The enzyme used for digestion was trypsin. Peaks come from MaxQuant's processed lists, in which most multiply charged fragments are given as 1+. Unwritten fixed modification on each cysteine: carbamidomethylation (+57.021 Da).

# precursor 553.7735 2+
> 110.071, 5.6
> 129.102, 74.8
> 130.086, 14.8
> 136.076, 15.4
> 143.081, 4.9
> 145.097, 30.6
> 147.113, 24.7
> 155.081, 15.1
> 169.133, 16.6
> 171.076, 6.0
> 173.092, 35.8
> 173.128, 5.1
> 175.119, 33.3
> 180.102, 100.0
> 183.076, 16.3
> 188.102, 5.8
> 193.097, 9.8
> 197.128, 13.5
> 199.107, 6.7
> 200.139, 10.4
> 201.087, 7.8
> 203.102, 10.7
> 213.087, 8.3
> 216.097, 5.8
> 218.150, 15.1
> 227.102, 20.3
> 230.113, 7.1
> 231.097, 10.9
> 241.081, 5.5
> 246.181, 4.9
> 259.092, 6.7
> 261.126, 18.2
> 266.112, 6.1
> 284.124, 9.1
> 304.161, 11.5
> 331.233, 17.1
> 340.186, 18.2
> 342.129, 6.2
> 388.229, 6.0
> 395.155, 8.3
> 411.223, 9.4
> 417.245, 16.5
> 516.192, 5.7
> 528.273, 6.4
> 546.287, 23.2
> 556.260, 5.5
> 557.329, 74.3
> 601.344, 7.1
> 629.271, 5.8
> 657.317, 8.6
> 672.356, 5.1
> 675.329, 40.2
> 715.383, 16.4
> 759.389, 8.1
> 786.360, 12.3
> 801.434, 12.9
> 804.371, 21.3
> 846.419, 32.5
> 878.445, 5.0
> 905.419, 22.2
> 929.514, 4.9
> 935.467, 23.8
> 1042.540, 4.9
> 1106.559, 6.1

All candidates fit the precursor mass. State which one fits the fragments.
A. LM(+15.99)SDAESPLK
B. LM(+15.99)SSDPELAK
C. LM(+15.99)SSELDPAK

LM(+15.99)SSDPELAK, listed as B. b and y ions matched in the spectrum: 4 for A, 8 for B and 6 for C.

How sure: high
Annotated peaks:
m/z 147.113: y1
m/z 218.150: y2
m/z 331.233: y3
m/z 557.329: y5
m/z 672.356: y6
m/z 759.389: y7
m/z 846.419: y8
m/z 261.126: b2
m/z 129.102: y1-H2O
m/z 130.086: y1-NH3
m/z 200.139: y2-H2O
m/z 197.128: b2-CH4SO
m/z 340.186: internal-PEL
m/z 342.129: internal-DPE
m/z 411.223: internal-PELA